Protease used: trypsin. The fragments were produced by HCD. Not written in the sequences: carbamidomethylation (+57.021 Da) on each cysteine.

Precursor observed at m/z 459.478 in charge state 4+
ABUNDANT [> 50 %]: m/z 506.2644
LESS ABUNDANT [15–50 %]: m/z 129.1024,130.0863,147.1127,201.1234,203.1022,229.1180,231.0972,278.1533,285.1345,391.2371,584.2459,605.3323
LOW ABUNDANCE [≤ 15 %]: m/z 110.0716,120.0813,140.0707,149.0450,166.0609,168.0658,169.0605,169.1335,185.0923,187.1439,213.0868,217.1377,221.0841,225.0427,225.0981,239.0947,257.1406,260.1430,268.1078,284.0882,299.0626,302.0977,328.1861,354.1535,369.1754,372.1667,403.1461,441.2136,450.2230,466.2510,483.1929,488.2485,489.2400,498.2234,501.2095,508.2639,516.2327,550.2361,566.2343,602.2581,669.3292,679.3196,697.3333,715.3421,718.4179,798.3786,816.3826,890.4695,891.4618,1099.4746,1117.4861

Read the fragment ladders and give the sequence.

Precursor m/z 459.478 at 4+ works out to 1833.883 Da neutral mass.

The y ions, taken from the C-terminus, build up from water plus a proton (19.018):
y1 147.1127: +128.0949 = K
y2 278.1533: +131.0406 = M
y3 391.2371: +113.0838 = L/I
y4 506.2644: +115.0273 = D
y5 605.3323: +99.0679 = V
y6 718.4179: +113.0856 = L/I
y8 890.4695: +172.0516 = a gap that could be D + G
Delta (MH+ - last y): 944.42 = an unresolved gap

b-ion ladder, read starting at the N-terminus, from a single proton (1.007):
b2 285.1345: +284.1272 = a gap that could be F + H
b3 372.1667: +87.0322 = S
b4 501.2095: +129.0428 = E
b5 602.2581: +101.0486 = T
b6 715.3421: +113.0840 = L/I
b7 816.3826: +101.0405 = T
b ion 1117.4861: +301.1035 = a gap that could be D + W

Joining the ladders at b 816.3826 and y 890.4695: 129.05 = E

Result: [gap 284.1272]SETLTE[gap 172.0516]LVDLMK, incomplete where a mass is shown. Mass does not tell L from I, so L stands for either.

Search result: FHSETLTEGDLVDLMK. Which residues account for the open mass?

FH weighs 284.127, for the gap of 284.1272.
GD weighs 172.048, for the gap of 172.0516.
Whole peptide: calculated 1833.882 Da, measured 1833.883.

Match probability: 99%
Peak identities: immonium H = 110.07, immonium F = 120.08, y1-H2O+ = 129.10, y1-NH3+ = 130.09, y1+ = 147.11, internal-DL-CO = 201.12, internal-ET-CO = 203.10, internal-ET-H2O = 213.09, internal-HS = 225.10, internal-DL = 229.12, internal-ET = 231.10, a2+ = 257.14, y2-H2O+ = 260.14, y2+ = 278.15, internal-EGD-H2O = 284.09, b2+ = 285.13, internal-EGD = 302.10, internal-DLV = 328.19, b3-H2O+ = 354.15, b3+ = 372.17, y3+ = 391.24, internal-TEGD = 403.15, y4-H2O+ = 488.25, y4-NH3+ = 489.24, b4+ = 501.21, y4+ = 506.26, b10-H2O++ = 550.24, b5-H2O+ = 584.25, b5+ = 602.26, y5+ = 605.33, b6-H2O+ = 697.33, b6+ = 715.34, y6+ = 718.42, b7-H2O+ = 798.38, b7+ = 816.38, y8+ = 890.47, b10-H2O+ = 1099.47, b10+ = 1117.49